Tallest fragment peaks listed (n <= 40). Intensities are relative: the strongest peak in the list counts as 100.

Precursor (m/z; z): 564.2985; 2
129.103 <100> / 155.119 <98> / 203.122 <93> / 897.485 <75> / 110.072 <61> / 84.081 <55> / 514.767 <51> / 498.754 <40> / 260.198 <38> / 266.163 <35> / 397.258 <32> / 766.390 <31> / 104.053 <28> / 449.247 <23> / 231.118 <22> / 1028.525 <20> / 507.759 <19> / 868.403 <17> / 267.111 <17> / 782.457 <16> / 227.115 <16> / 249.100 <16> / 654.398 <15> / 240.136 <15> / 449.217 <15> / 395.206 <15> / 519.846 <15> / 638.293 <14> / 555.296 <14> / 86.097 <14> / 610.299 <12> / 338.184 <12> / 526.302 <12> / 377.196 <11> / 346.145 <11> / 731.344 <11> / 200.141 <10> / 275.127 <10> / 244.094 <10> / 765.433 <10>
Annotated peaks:
* 203.122 = a2
* 897.485 = y7
* 110.072 = H immonium
* 84.081 = K-NH3 immonium
* 514.767 = y8²⁺
* 498.754 = b8²⁺
* 260.198 = y2
* 266.163 = internal HK
* 397.258 = y3
* 104.053 = M immonium
* 449.247 = y7²⁺
* 231.118 = b2
* 1028.525 = y8
* 868.403 = b7
* 267.111 = internal EH
* 782.457 = y6
* 249.100 = internal EH-H2O
* 654.398 = y5
* 395.206 = internal KEH
* 555.296 = p-H2O²⁺
* 86.097 = L/I immonium
* 526.302 = y4
* 377.196 = internal KEH-H2O
* 346.145 = b3
* 731.344 = b6
* 244.094 = internal DQ
* 765.433 = y6-NH3
Potential peptides:
* VMDQKEHKL | 99%
Modifications: none
Intensity explained: 67%
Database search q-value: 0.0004
Protein match: Heterogeneous nuclear ribonucleoprotein D0 (HNRNPD, Q14103)
Position in protein: 154-162
Species: Homo sapiens

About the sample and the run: Sample species: Homo sapiens. Experimental condition: run type: fraction series; strain: SK-N-MC expressing HLA-A*02:01; material: cells; health: Ewing sarcoma; treatment: interferon gamma; dose: 100 IU/mL; time: 24 h; extract: HLA class I peptides (bb7.2 immunoprecipitation); fraction: 10. Sample preparation did not include digestion with a protease. The spectra come from Orbitrap Fusion, and fragmentation was by HCD.